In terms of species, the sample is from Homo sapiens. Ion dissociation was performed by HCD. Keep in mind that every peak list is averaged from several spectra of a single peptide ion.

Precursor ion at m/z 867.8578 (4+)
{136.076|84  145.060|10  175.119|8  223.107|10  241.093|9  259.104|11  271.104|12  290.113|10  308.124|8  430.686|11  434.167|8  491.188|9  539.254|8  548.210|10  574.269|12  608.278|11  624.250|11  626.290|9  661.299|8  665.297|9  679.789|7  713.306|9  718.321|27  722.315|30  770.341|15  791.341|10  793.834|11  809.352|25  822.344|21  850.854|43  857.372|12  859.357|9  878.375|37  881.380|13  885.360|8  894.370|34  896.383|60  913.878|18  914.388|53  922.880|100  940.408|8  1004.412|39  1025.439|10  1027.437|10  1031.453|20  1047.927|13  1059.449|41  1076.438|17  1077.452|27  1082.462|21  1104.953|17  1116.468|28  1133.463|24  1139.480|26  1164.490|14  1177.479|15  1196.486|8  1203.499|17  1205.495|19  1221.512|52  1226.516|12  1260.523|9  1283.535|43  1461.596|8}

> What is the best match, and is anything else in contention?
RGSYGSGGSSYGSGGGSYGSGGGGGGHGSYGSGSSSGGYR
Probability correct: 99%

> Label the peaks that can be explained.
175.119 → y1
539.254 → y5
626.290 → y6
770.341 → y8
857.372 → y9
914.388 → y10
1077.452 → y11
1164.490 → y12
1221.512 → y13
679.789 → y14^2+
793.834 → y18^2+
822.344 → y19^2+
850.854 → y20^2+
894.370 → y21^2+
922.880 → y22^2+
1004.412 → y23^2+
1047.927 → y24^2+
1076.438 → y25^2+
1104.953 → y26^2+
1133.463 → y27^2+
1205.495 → y29^2+
608.278 → b6
665.297 → b7
722.315 → b8
809.352 → b9
896.383 → b10
1059.449 → b11
1116.468 → b12
1203.499 → b13
1260.523 → b14
1461.596 → b17
1196.486 → b29^2+
885.360 → y21-H2O^2+
913.878 → y22-H2O^2+
791.341 → b9-H2O
878.375 → b10-H2O
1031.453 → a11
145.060 → GS internal
259.104 → GSGG internal
290.113 → GSY-H2O internal
308.124 → GSY internal
136.076 → imm(Y)